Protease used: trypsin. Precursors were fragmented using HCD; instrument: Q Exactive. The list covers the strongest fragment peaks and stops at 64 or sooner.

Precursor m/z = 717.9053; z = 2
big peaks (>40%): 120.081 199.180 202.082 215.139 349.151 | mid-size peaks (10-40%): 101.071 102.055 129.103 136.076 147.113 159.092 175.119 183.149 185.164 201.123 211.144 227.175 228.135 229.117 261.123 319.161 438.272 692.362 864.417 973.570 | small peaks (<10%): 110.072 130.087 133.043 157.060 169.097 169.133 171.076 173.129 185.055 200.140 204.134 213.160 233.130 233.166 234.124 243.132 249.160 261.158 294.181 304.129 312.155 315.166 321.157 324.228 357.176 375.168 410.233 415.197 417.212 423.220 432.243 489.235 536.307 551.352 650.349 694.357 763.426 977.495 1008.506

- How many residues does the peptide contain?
  Its length is 12 residues.

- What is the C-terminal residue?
  It is lysine (K).

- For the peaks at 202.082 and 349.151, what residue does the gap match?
  The spacing of 147.069 matches phenylalanine (F), whose residue mass is 147.068.

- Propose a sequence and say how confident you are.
  SNFLPLLNIEFK - 0.99

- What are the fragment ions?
  147.113 → y1
294.181 → y2
423.220 → y3
536.307 → y4
650.349 → y5
973.570 → y8
202.082 → b2
349.151 → b3
129.103 → y1-H2O
130.087 → y1-NH3
185.055 → b2-NH3
321.157 → a3
324.228 → int LPL
357.176 → int NIE
438.272 → int PLLN
551.352 → int PLLNI
102.055 → E immonium
120.081 → F immonium